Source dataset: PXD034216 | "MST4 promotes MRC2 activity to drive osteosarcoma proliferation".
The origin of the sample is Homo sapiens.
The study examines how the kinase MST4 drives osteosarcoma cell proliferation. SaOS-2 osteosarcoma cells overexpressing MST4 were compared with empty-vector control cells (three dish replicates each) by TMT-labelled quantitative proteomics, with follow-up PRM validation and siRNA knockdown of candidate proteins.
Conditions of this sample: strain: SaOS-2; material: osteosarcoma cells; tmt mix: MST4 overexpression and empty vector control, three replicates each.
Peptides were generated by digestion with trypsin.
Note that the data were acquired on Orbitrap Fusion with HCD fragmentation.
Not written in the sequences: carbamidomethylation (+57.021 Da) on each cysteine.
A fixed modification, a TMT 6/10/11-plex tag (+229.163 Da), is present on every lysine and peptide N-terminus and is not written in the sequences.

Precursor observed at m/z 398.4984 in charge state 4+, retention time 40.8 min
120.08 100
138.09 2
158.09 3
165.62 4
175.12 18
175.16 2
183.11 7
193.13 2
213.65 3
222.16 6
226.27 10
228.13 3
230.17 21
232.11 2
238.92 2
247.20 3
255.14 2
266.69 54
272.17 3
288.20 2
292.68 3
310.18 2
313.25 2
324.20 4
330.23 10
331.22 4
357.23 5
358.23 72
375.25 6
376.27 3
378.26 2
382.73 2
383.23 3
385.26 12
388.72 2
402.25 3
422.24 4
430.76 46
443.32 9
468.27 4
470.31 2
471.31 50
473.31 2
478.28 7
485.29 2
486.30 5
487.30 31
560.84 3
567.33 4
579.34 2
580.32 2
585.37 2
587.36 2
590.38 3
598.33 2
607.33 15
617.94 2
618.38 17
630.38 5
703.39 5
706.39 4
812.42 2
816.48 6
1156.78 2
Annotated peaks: y1 = 175.12; y2^2 = 266.69; y3^2 = 324.20; y5^2 = 402.25; y6^2 = 430.76; y7^2 = 487.30; y8^2 = 560.84; b1 = 358.23; b2 = 471.31; b3 = 618.38; y1-17 = 158.09; y3-17 = 630.38; y6-17^2 = 422.24; a1 = 330.23; a2 = 443.32; internal LGG = 228.13; immonium F = 120.08; tag ion = 230.17
What it could be:
1. QIFLGGVDKR | 99%
Chemical formula: C67[13C]8H125N17[15N]2O18; Error: -0.9 ppm; Intensity explained: 73%; Bonds covered: 8 of 9; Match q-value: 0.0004; Taxon: Homo sapiens; Neutral mass: 1589.964 Da; Order not fixed by the main ion series: G6-V7